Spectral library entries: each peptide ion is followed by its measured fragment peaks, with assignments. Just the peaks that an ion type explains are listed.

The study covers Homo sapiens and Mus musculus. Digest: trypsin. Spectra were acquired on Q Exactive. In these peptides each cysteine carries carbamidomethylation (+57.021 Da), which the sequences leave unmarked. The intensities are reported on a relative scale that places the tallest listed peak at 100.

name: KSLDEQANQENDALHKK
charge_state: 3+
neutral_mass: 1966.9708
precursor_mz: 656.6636
# M/Z, intensity, label
275.208, 42, y2
443.719, 44, b8^2+
573.284, 43, b5
650.984, 55, parent-NH3^3+
651.314, 72, parent-NH3^3+ isotope
711.412, 43, y6
772.383, 59, b7
825.456, 100, y7
920.441, 74, y16^2+
954.499, 96, y8
Reliability: 99%